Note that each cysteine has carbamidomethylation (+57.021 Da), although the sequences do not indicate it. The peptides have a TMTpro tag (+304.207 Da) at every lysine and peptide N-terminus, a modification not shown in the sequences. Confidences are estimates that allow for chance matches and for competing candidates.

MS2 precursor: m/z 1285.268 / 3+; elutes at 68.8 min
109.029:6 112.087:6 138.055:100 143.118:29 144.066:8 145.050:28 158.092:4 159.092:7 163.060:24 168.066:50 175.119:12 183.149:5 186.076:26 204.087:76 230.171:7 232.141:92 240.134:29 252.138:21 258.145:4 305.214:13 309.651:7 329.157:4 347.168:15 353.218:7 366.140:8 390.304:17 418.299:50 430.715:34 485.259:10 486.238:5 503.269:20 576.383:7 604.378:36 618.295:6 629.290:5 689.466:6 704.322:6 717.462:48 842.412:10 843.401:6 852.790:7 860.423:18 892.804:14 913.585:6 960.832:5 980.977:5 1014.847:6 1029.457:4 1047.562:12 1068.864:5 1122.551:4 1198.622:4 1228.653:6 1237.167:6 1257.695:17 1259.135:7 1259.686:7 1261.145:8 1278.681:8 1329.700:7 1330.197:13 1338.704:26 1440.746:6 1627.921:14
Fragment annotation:
m/z 175.119: y1 +R
m/z 232.141: y2 +G
m/z 347.168: y3 +D
m/z 503.269: y4 +R
m/z 252.138: y4(2+)
m/z 618.295: y5 +D
m/z 309.651: y5(2+)
m/z 860.423: y7 +LE
m/z 430.715: y7(2+)
m/z 418.299: b1 +L
m/z 604.378: b2 +W
m/z 717.462: b3 +L
m/z 913.585: b5 +PV
m/z 158.092: y1-17
m/z 329.157: y3-18
m/z 485.259: y4-18
m/z 486.238: y4-17
m/z 842.412: y7-18
m/z 843.401: y7-17
m/z 1029.457: y9-17
m/z 390.304: a1
m/z 576.383: a2
m/z 689.466: a3
m/z 138.055: oxonium HexNAc fragment
m/z 144.066: oxonium HexNAc fragment
m/z 168.066: oxonium HexNAc-2H2O
m/z 186.076: oxonium HexNAc-H2O
m/z 204.087: oxonium HexNAc
m/z 366.140: oxonium HexHexNAc
m/z 892.804: Y1(3+)
m/z 1122.551: Y5(3+)
m/z 1237.167: Y0(2+)
m/z 1338.704: Y1(2+)
m/z 112.087: R-17 immonium
m/z 159.092: W immonium
m/z 305.214: tag ion
Candidate peptides:
1. LWLPVN(HexNAc2Hex6)LTWADLEDRDGR with an M+2 precursor (90%)
Mods: an N-glycan of composition HexNAc2Hex6 on N6
Calculated mass: 3850.7843 Da
Backbone bonds with an ion: 10 of 17
From protein: Ceramide synthase 2 (CERS2, Q96G23)
Residues: 14-31
Organism: Homo sapiens
Precursor neutral mass: 3852.782 Da (M+2 peak)
Residues whose order the peaks leave open: P4-V5, N6-D11, L12-E13

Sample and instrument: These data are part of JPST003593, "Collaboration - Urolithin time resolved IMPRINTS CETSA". Biological source: Homo sapiens. Proteins were subjected to digestion with trypsin. The measurements used Q Exactive as the mass spectrometer and HCD for fragmentation.